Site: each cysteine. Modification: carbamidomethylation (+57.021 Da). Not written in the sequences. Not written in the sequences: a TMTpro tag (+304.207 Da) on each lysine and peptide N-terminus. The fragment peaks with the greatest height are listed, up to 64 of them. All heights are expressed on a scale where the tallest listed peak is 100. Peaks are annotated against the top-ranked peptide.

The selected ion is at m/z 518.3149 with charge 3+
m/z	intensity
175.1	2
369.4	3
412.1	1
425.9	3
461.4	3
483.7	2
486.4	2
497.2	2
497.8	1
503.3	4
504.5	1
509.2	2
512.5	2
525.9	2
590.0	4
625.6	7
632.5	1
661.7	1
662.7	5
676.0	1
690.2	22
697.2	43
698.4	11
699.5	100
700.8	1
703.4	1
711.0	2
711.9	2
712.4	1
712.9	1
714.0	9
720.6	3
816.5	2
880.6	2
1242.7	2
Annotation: y_1 175.1; b_1^2 369.4; b_2^2 425.9; b_3^2 461.4; y_4-17 486.4; y_4 503.3; y_4 M+1 504.5; prec-18^3 512.5; b_4^2 525.9; b_5^2 590.0; b_6^2 625.6; b_7^2 690.2; y_6 703.4; y_7 816.5
Leading candidate: KLAEQAER
P(correct): 0.99
Monoisotopic mass: 1551.9230 Da | Mass error: -0.1 ppm | Bond coverage: 7 of 7 | Specificity: one end was not made by the enzyme

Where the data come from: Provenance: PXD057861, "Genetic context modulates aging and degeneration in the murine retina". Sample organism: Mus musculus. Recorded for this sample: material: retina; mixed conditions: nine mouse strains at 4, 12 and 18 months, both sexes, plus pooled carrier channel. The proteins underwent trypsin digestion. The mass spectrometer used was Orbitrap Eclipse, with CID as the fragmentation method. Fragments were measured at unit resolution, so match them within 0.5 m/z.